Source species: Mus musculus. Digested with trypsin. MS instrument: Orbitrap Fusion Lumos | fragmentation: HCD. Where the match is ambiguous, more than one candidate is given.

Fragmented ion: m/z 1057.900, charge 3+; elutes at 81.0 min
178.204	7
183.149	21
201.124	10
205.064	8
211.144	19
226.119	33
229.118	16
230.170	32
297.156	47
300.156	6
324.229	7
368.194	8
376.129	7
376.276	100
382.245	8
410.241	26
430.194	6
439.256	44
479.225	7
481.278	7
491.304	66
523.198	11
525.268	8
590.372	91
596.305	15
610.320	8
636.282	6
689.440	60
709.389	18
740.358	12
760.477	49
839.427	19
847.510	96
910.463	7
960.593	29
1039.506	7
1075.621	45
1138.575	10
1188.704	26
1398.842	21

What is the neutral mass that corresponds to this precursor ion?
3170.678 Da, found by subtracting 1.00728 from the m/z and multiplying the difference by 3.

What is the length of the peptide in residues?
28 residues in total.

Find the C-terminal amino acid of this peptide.
Lysine, K.

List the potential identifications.
VEAPQALSENVLFGM[+15.9949]GNPLLDISAVVDK[+229.1629]
Match probability: 98%

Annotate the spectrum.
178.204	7 none
183.149	21 internal PL-CO
201.124	10 a2
205.064	8 internal GM[+15.9949]
211.144	19 internal PL
226.119	33 internal PQ
229.118	16 b2
230.170	32 intact tag
297.156	47 internal APQ
300.156	6 b3
324.229	7 internal PLL
368.194	8 internal APQA
376.129	7 internal GM[+15.9949]GN
376.276	100 y1
382.245	8 none
410.241	26 internal PQAL
430.194	6 internal SENV
439.256	44 internal PLLD
479.225	7 none
481.278	7 none
491.304	66 y2
523.198	11 none
525.268	8 b5
590.372	91 y3
596.305	15 b6
610.320	8 none
636.282	6 none
689.440	60 y4
709.389	18 b7
740.358	12 none
760.477	49 y5
839.427	19 none
847.510	96 y6
910.463	7 none
960.593	29 y7
1039.506	7 b10
1075.621	45 y8
1138.575	10 b11
1188.704	26 y9
1398.842	21 y11